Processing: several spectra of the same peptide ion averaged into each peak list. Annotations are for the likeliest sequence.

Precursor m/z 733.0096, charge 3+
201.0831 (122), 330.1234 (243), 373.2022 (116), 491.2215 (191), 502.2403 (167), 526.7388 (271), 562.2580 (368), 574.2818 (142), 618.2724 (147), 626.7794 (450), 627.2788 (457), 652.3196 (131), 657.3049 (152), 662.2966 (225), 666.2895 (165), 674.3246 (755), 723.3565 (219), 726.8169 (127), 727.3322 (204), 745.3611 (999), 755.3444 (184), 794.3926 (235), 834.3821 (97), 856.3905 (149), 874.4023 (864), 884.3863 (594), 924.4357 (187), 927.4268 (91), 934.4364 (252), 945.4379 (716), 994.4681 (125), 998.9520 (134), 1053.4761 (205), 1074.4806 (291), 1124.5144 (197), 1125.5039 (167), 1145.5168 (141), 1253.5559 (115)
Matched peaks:
201.08,b2
330.12,b3
373.20,y3
491.22,b9^2
502.24,y4
526.74,b10^2
562.26,b11^2
626.78,b12^2
627.28,b12^2+i
652.32,internal-PAKEEP
657.30,y13^2
662.30,b13^2
674.32,y6
726.82,b14^2
745.36,y7
755.34,b7
856.39,y8-H2O
874.40,y8
884.39,b8
927.43,y9-H2O
934.44,y18^2
945.44,y9
998.95,y19^2
1074.48,y10
1145.52,y11
Match: AEEPAKEEPAAEAEATAEEPK (confidence 0.99)
Chemical formula: C92H145N23O39; Theoretical neutral mass: 2196.0070 Da; Bond coverage: 13 of 20; Order not shown by the fragments: A1-E2, P4-E7, T16-A17, E19-K21

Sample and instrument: Species of origin: Zea mays. Fragmented using CID.